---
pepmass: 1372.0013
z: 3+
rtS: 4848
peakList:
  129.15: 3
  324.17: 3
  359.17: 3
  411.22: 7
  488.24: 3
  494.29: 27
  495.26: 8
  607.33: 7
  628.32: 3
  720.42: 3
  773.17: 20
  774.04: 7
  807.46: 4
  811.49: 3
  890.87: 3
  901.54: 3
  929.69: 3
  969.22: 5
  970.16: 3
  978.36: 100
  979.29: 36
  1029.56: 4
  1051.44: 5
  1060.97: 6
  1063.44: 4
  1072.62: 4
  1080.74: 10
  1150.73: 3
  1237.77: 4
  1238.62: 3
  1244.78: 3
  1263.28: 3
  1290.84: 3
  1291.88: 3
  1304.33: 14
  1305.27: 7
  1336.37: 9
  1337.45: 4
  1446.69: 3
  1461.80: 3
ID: SKGPLSQLCDTNEAVEETQEPPESPPLSASNASLLPSYK (good)
Molecular formula: C176H281N45O66S | Error: +2.1 ppm | Protein match: Protein Shroom4 (Shroom4, Q1W617) | Protein positions: 599-637 | Organism: Mus musculus | Precursor neutral mass: 4112.982 Da
Interpreted peaks:
* 129.15 = y_1-H2O
* 494.29 = y_4
* 495.26 = y_4 isotope
* 607.33 = y_5
* 720.42 = y_6
* 773.17 = y_15 2+
* 807.46 = y_7
* 811.49 = b_8
* 901.54 = b_17 2+
* 929.69 = y_18 2+
* 969.22 = y_19-H2O 2+
* 978.36 = y_19 2+
* 1029.56 = b_10
* 1080.74 = b_20 2+
* 1150.73 = y_11
* 1237.77 = y_12
* 1238.62 = y_12 isotope

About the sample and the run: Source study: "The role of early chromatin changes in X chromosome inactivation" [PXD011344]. Taxonomy: Mus musculus. Nuclear extracts, anti-FLAG M2 magnetic bead IP, on-bead trypsin/LysC digestion, C18 StageTip desalting; nano-LC on 50 cm C18 column, 100 min gradient, Orbitrap Fusion with HCD fragmentation and ion trap MS2; label-free quantification. Sample conditions: strain: TX1072 female embryonic stem cell line or derived clone; material: embryonic stem cell nuclear extract; extract: anti-FLAG immunoprecipitation, on-bead digest. The digest was prepared with trypsin. These are HCD spectra acquired on Orbitrap Fusion. The fragment scans are low resolution (about ±0.5 m/z).